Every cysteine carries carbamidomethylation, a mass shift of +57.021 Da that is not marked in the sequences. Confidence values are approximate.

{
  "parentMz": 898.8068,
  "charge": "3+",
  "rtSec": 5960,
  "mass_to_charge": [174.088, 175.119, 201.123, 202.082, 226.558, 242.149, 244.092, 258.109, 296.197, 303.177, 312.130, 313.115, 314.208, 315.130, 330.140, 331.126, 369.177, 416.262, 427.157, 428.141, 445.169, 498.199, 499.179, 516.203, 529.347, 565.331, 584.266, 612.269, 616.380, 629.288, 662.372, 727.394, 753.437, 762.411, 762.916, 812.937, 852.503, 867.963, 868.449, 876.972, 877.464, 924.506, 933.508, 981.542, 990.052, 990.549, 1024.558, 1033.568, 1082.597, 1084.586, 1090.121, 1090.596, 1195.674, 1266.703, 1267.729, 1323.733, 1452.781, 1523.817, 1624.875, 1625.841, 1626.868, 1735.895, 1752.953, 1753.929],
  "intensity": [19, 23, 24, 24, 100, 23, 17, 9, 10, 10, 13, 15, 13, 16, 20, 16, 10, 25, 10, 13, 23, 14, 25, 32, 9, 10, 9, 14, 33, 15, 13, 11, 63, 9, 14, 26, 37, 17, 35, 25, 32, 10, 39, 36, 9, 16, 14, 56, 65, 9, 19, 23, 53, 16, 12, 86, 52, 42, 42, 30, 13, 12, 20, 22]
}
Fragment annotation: a2 at 174.088, y1 at 175.119, int IS at 201.123, b2 at 202.082, int IQ at 242.149, int QD at 244.092, int AEG at 258.109, int ISL-H2O at 296.197, y2 at 303.177, b3-H2O at 312.130, b3-NH3 at 313.115, int ISL at 314.208, int QDA at 315.130, b3 at 330.140, int SQD at 331.126, y3 at 416.262, b4-H2O at 427.157, b4-NH3 at 428.141, b4 at 445.169, b5-H2O at 498.199, b5-NH3 at 499.179, b5 at 516.203, y4 at 529.347, b6-NH3 at 612.269, y5 at 616.380, b6 at 629.288, y12^2+ at 662.372, y6 at 753.437, y14^2+ at 762.411, y14^2+ isotope at 762.916, y15^2+ at 812.937, y7 at 852.503, y16-H2O^2+ at 867.963, y16-NH3^2+ at 868.449, y16^2+ at 876.972, y17-H2O^2+ at 924.506, y17^2+ at 933.508, y8 at 981.542, y18^2+ at 990.052, y18^2+ isotope at 990.549, y19-H2O^2+ at 1024.558, y19^2+ at 1033.568, y9 at 1082.597, y20^2+ at 1090.121, y10 at 1195.674, y11 at 1266.703, y12 at 1323.733, y13 at 1452.781, y14 at 1523.817, y15 at 1624.875, y16-NH3 at 1735.895
Top candidate: NSQDAISLIQTAEGALTEVHSILQR (0.99)
PTMs: none
Monoisotopic mass: 2693.3984 Da
Matched intensity: 81%
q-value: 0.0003

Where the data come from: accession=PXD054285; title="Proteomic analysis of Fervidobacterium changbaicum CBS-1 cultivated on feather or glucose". Organism(s): Fervidobacterium changbaicum. Bead-beating protein extraction, short SDS-PAGE migration, single band excision, cysteine alkylation, trypsin digestion; Exploris 480 data-dependent acquisition, label-free spectral counting. Conditions of this sample: strain: CBS-1; genome: CP026721. The digesting enzyme was trypsin. What were the spectra measured on? Orbitrap Exploris 480.